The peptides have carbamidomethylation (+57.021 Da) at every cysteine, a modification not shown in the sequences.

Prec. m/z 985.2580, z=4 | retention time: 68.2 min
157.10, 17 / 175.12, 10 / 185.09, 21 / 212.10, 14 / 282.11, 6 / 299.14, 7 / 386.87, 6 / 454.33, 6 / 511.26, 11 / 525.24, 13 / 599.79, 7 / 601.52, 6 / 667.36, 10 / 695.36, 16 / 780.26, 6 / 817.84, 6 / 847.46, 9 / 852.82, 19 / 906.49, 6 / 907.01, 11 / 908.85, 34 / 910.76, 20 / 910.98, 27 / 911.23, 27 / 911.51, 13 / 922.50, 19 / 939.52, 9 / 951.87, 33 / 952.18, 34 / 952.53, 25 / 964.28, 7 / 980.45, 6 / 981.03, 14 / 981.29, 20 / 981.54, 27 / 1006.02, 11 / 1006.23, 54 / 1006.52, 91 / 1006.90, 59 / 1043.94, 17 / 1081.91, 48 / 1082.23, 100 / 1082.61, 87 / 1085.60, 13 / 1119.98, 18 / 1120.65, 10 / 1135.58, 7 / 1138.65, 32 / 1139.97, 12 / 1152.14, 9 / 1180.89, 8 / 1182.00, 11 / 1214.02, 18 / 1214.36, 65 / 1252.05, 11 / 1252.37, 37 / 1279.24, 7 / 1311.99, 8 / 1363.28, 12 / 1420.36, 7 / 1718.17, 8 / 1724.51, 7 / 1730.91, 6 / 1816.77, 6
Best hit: SPNPEGINIYEPAPPTGPTQRPLETLGNFRGWYIR
Certainty: 0.60
Lower-ranked matches: none
Observed mass: 3937.003 Da
Fragment assignments:
b30^3+	1082.23
y28^3+	1081.91
b2	185.09
a2	157.10
b5	525.24
y1	175.12
y15^2+	939.52
b3	299.14
b3-NH3	282.11

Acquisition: Taxonomy: Homo sapiens. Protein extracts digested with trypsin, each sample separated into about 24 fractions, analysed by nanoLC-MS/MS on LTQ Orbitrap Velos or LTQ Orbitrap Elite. Proteins were cut into peptides with trypsin. The fragments were produced by HCD.